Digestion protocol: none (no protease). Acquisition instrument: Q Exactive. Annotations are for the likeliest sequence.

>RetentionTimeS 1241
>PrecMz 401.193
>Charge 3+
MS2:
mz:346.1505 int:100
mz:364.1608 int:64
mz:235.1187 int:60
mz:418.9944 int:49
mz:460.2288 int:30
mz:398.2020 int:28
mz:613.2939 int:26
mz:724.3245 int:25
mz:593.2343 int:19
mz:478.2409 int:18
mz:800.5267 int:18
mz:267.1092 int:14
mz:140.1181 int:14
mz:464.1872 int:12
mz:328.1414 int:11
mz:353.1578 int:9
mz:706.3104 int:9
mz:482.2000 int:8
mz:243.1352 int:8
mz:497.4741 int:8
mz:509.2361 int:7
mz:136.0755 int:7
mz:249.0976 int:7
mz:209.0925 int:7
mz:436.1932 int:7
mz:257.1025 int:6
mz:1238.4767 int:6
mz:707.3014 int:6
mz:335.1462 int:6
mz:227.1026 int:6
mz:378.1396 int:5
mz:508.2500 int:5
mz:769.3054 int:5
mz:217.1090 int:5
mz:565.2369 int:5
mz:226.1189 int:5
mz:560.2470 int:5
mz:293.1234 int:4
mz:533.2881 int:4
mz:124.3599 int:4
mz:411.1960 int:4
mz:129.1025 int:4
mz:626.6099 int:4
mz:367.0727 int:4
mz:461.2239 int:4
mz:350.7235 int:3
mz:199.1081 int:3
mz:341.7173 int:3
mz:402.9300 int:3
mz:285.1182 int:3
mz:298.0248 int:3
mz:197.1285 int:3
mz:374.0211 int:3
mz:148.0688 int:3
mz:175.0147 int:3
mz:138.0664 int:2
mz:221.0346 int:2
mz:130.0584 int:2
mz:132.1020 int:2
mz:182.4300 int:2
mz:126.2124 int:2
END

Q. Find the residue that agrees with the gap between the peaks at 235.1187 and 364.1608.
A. The gap equals 129.0421 and corresponds to glutamate (E), which has a residue mass of 129.0426.

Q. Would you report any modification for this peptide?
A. No reportable modification.

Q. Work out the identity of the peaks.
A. y1 at 132.10, int. PE-CO at 199.11, int. PE-H2O at 209.09, b2-H2O at 217.11, int. PQ at 226.12, int. PE at 227.10, b2 at 235.12, y2-H2O at 243.14, int. HE-H2O at 249.10, int. HE at 267.11, int. SQH-H2O at 335.15, b3-H2O at 346.15, int. SQH at 353.16, b3 at 364.16, y3 at 398.20, y7-NH3 2+ at 411.20, int. SQHE at 482.20, y4-H2O at 508.25, y4-NH3 at 509.24, y5 at 613.29, y6-NH3 at 724.32

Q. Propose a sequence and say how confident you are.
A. HPEPQSQHEL
Confidence in the match: 99%
Alternatives: none

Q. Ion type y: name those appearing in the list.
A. y1, y3 and y5.